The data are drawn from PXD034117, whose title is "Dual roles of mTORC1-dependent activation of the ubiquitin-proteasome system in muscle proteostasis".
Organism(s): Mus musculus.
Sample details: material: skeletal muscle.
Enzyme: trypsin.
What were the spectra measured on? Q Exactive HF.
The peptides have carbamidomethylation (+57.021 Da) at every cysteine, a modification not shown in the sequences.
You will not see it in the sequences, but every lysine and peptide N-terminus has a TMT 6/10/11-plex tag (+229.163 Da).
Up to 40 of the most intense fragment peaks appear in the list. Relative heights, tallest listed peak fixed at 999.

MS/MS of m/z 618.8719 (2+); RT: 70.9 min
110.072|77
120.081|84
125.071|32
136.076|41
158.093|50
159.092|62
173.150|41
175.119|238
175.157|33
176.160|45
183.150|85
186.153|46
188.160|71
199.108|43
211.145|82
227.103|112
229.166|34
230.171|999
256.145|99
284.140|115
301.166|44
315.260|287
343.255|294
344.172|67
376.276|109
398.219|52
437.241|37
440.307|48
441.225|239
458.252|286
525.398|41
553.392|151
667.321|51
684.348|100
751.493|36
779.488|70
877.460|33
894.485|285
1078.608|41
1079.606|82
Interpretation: LPLPEPWR
Confidence: near certain, 99%
Modifications: only the fixed ones
Molecular formula: C57[13C]4H94N13[15N]O13
Matched intensity: 82%
Bond coverage: 5 of 7
Protein's organism: Mus musculus
Observed mass: 1235.729 Da
Order not fixed by the main ion series: P4-E5, P6-W7
Peak identities:
y1-NH3	158.093
W immonium	159.092
y1	175.119
PL-CO internal	183.150
PE-CO internal	199.108
PL internal	211.145
PE internal	227.103
tag ion	230.171
PW-CO internal	256.145
PW internal	284.140
a1	315.260
b1	343.255
y2-NH3	344.172
PLPE internal	437.241
b2	440.307
y3-NH3	441.225
y3	458.252
a3	525.398
b3	553.392
y5-NH3	667.321
y5	684.348
a5	751.493
b5	779.488
y7-NH3	877.460
y7	894.485